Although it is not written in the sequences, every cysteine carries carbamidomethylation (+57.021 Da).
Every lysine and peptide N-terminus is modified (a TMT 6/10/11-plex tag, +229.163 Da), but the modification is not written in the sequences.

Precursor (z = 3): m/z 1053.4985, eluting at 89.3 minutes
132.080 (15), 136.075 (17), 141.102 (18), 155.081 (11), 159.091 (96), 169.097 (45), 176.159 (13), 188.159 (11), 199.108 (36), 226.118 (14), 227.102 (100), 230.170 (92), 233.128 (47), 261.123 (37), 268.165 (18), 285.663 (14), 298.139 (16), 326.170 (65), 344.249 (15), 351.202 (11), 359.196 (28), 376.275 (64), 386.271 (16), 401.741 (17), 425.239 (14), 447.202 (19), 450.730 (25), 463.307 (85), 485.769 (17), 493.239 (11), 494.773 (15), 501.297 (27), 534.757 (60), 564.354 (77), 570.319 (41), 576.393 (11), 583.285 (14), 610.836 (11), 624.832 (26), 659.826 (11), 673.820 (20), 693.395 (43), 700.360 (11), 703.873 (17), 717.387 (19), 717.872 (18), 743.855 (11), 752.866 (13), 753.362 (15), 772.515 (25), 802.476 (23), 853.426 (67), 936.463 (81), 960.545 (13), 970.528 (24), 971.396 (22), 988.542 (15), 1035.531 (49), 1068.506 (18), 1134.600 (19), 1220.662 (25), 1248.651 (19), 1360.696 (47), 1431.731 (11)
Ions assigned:
* 136.075 = imm. Y
* 141.102 = int AP-CO
* 159.091 = imm. W
* 169.097 = int AP
* 199.108 = int TP
* 227.102 = int PE
* 230.170 = intact tag
* 233.128 = int PY-CO
* 261.123 = int PY
* 285.663 = b3-H3PO4++
* 298.139 = int APE
* 326.170 = int PEV
* 359.196 = b4-H3PO4++
* 376.275 = y1+
* 386.271 = b1+
* 425.239 = int PEVV
* 447.202 = int PYW
* 463.307 = y2+
* 493.239 = b6++
* 494.773 = b7-H3PO4++
* 501.297 = b2+
* 534.757 = b7-H2O++
* 564.354 = y3+
* 570.319 = b3-H3PO4+
* 583.285 = b8-H2O++
* 624.832 = b9-H3PO4++
* 673.820 = b9++
* 693.395 = y4+
* 717.387 = b4-H3PO4+
* 717.872 = b10-H3PO4++
* 853.426 = y5+
* 936.463 = y6-CH4SO+
* 988.542 = b7-H3PO4+
* 1035.531 = y7-CH4SO+
* 1068.506 = b7-H2O+
* 1134.600 = y8-CH4SO+
* 1248.651 = b9-H3PO4+
* 1360.696 = y10-CH4SO+
* 1431.731 = y11-CH4SO+
Best match: RDS(+79.97)FIGTPYWMAPEVVM(+15.99)CETSK - 65% / RDS(+79.97)FIGTPYWM(+15.99)APEVVMCETSK - 30%
Localization is not certain.
Measured neutral mass: 3157.474 Da

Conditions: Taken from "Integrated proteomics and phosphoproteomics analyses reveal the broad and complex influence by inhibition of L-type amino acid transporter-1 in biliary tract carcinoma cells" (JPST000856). The biological material was derived from Homo sapiens. Experimental condition: strain: KKU-213; material: biliary tract cancer cells; extract: IMAC phosphopeptide enrichment. Enzyme: trypsin. Which instrument? Q Exactive.